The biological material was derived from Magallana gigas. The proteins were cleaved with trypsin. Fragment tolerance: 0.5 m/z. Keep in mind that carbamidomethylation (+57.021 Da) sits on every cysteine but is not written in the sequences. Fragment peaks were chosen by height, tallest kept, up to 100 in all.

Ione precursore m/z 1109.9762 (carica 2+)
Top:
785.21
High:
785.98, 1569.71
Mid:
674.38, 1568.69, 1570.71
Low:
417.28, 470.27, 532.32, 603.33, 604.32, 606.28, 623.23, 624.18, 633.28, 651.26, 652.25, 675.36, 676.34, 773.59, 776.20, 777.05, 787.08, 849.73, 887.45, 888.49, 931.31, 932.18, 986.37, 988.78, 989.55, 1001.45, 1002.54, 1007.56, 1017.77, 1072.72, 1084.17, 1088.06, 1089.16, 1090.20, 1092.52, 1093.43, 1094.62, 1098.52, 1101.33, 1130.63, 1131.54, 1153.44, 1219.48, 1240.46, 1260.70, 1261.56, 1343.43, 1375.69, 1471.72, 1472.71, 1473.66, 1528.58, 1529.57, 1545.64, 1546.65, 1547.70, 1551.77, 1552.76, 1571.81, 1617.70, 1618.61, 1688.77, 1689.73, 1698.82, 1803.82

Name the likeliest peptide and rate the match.
GWDYEPPDEENNVAADIER
Probability: 0.99

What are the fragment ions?
- 603.33: y5
- 604.32: y5 isotope
- 623.23: a5
- 651.26: b5
- 652.25: b5 isotope
- 674.38: y6
- 675.36: y6 isotope
- 785.21: y14++
- 988.78: y17++
- 1471.72: y13
- 1568.69: y14

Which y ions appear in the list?
y5, y6, y13, y14 and y17.